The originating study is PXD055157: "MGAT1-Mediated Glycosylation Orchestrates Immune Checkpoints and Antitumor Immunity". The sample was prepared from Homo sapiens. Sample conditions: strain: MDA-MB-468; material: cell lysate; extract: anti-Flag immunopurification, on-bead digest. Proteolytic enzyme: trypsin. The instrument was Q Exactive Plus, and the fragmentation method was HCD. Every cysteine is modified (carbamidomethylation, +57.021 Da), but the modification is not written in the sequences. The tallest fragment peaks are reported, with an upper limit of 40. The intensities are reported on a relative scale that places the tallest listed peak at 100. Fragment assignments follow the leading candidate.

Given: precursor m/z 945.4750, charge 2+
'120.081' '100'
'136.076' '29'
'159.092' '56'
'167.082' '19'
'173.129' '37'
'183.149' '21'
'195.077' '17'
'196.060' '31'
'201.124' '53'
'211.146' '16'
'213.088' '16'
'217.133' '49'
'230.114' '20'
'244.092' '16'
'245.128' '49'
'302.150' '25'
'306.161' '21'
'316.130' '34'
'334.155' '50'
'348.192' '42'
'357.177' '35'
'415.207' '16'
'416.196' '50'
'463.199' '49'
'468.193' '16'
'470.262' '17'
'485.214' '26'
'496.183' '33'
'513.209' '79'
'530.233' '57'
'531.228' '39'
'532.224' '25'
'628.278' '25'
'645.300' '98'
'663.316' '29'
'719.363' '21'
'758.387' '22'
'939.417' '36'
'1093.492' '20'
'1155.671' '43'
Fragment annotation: 230.114 = y2 | 645.300 = y6 | 758.387 = y7 | 201.124 = b2 | 348.192 = b3 | 663.316 = b5 | 213.088 = y2-NH3 | 628.278 = y6-NH3 | 173.129 = a2 | 302.150 = int. PFG | 357.177 = int. LQD | 416.196 = int. PFGN | 463.199 = int. FWE | 470.262 = int. LQDI | 120.081 = F immonium | 159.092 = W immonium
Best match: SIFWELQDIIPFGNNP, 0.90
PTMs: none
Elemental formula: C90H128N20O25
Calculated mass: 1888.9359 Da
Cleavages seen: 6 of 15
Source protein: Delta(24)-sterol reductase (DHCR24, Q15392)
Position in protein: 334-349
Neutral mass: 1888.935 Da
Cleavage: one end was not made by the enzyme
Stretches of unproven order: S1-I2, W4-E5, L6-I9, P11-N14, N15-P16